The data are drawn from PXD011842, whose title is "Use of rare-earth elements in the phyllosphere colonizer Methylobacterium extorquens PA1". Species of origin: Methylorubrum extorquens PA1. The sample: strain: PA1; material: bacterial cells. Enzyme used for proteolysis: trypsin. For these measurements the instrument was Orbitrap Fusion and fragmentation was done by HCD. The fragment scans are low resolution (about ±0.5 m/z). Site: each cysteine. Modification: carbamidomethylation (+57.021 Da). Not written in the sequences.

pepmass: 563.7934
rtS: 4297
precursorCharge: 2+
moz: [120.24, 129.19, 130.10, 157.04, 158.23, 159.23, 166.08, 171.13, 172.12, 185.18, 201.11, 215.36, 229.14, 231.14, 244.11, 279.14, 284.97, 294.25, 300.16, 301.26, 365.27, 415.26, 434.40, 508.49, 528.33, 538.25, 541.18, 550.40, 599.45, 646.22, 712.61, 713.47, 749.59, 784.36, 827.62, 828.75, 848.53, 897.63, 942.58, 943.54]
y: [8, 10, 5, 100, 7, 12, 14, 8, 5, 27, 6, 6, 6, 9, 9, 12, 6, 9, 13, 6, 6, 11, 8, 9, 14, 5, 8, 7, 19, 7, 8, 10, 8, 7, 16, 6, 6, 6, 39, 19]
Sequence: ALDDLAYAFK
Probability: 0.99
Modified residues: none
Elemental formula: C53H79N11O16
Mass error: +1.4 ppm
Backbone bonds with an ion: 5 of 9
Order not fixed by the main ion series: A1-L2, L5-Y7, F9-K10
Peak annotations: 157.04 -> a2+ | 942.58 -> y8+ | 185.18 -> b2+ | 943.54 -> y8+ isotope | 599.45 -> y5+ or b6+ | 827.62 -> y7+ | 528.33 -> y4+ or b5+ | 300.16 -> b3+ | 415.26 -> b4+ | 129.19 -> y1-H2O+ | 294.25 -> y2+ | 712.61 -> y6+ | 120.24 -> imm(F) | 365.27 -> y3+ | 828.75 -> y7+ isotope